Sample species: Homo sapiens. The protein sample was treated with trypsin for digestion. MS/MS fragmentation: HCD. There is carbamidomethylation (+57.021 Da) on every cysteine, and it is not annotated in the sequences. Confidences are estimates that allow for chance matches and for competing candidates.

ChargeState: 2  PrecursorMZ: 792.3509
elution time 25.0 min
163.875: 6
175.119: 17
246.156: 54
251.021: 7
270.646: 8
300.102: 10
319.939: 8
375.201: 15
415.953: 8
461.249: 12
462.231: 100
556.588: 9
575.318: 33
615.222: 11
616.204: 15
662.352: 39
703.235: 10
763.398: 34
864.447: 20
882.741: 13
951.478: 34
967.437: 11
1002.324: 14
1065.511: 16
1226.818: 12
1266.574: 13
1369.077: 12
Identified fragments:
462.231  y4+
246.156  y2+
662.352  y6+
951.478  y9+
763.398  y7+
575.318  y5+
864.447  y8+
175.119  y1+
1065.511  y10+
375.201  y3+
616.204  b6-NH3+
615.222  b6-H2O+
703.235  b7-NH3+
300.102  b3-H2O+
Hits:
#1 EGMSNNSTTSISQ[Deamidated]AR	0.99
Monoisotopic mass: 1582.6893 Da | Precursor error: -1.3 ppm | Cleavages seen: 10 of 14 | Organism: Homo sapiens | Measured neutral mass: 1582.687 Da | Residues whose order the peaks leave open: E1-N5